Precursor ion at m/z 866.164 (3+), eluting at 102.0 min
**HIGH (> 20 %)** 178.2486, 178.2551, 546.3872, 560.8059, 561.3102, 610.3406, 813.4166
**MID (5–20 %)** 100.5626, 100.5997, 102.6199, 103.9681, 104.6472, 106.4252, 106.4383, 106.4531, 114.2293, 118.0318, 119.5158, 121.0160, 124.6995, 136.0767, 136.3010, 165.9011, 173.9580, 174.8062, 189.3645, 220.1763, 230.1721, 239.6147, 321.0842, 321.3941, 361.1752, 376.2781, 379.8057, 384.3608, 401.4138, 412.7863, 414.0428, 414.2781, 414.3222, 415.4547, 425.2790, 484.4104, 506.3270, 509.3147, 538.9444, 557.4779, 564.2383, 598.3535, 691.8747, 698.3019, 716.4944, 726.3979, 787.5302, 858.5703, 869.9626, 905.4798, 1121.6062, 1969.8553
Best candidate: (tmt)-HREEIPEVYAGDIAAAVGLK(tmt)
How sure: 0.90
Matched intensity: 33%
Bond coverage: 9 of 19
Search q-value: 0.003
Measured neutral mass: 2595.470 Da
Peptide ends: one end was not made by the enzyme
Order taken from the database: H1-E7, A10-D12, A16-V17, G18-L19
Fragment annotation: 136.0767 immonium Y; 230.1721 tag ion; 376.2781 y1+; 546.3872 y3+; 560.8059 b7++; 561.3102 b7++ iso1; 610.3406 b8++; 691.8747 b9++; 716.4944 y5+; 787.5302 y6+; 813.4166 b12++; 858.5703 y7+; 869.9626 b13++; 905.4798 b14++

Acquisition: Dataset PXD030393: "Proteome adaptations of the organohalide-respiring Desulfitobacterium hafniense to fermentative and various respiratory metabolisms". Species: Desulfitobacterium hafniense DCB-2. The proteins had been digested by trypsin. Fragmentation by HCD; spectra measured on Orbitrap Fusion Lumos.